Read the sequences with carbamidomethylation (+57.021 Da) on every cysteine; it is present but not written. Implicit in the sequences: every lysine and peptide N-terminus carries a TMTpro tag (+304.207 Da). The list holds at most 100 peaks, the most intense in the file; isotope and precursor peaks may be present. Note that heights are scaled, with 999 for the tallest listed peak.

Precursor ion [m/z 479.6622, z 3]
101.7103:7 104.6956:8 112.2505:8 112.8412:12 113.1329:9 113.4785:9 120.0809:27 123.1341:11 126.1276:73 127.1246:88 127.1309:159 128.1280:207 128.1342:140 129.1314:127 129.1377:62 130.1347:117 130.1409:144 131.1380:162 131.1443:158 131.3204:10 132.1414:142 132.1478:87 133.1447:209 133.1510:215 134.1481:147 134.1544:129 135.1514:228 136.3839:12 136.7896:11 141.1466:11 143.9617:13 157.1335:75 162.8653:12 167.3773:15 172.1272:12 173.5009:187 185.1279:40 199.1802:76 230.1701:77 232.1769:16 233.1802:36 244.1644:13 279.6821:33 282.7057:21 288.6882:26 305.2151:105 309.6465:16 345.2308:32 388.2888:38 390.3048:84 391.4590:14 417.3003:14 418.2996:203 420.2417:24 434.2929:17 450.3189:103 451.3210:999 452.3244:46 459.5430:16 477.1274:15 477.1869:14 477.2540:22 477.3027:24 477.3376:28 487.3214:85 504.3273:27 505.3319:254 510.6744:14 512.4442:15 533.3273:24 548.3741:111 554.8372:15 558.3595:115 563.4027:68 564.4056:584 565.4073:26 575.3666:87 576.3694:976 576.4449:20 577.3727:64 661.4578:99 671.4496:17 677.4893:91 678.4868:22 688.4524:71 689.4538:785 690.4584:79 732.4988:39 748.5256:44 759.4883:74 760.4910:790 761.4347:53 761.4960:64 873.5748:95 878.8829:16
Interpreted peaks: tag reporter (126.1276), tag reporter (127.1246), tag reporter (127.1309), tag reporter (128.1280), tag reporter (128.1342), tag reporter (129.1314), tag reporter (129.1377), tag reporter (130.1347), tag reporter (130.1409), tag reporter (131.1380), tag reporter (131.1443), tag reporter (132.1414), tag reporter (132.1478), tag reporter (133.1447), tag reporter (133.1510), tag reporter (134.1481), tag reporter (134.1544), tag reporter (135.1514), internal AL-CO (157.1335), internal AL (185.1279), y2++ (282.7057), cleaved tag (305.2151), a1+ (390.3048), b1+ (418.2996), y1-NH3+ (434.2929), y1+ (451.3210), y1+ M+1 (452.3244), a2+ (477.3376), b2-H2O+ (487.3214), b2+ (505.3319), a3+ (548.3741), b3-H2O+ (558.3595), y2+ (564.4056), y2+ M+1 (565.4073), b3+ (576.3694), b3+ M+1 (577.3727), a4+ (661.4578), b4-H2O+ (671.4496), y3+ (677.4893), y3+ M+1 (678.4868), b4+ (689.4538), b4+ M+1 (690.4584), a5+ (732.4988), y4+ (748.5256), b5+ (760.4910), b5+ M+1 (761.4960), b6+ (873.5748)
ID: ISALALLK (prob. 0.99)
PTMs: only the fixed ones
Explained intensity: 85%
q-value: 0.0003
Residues the ladder does not order: none

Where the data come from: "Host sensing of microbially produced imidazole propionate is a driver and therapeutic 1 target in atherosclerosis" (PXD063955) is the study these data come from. The sample originates from Mus musculus. Proteolytic enzyme: trypsin. Note that the data were acquired on Orbitrap Fusion with HCD fragmentation.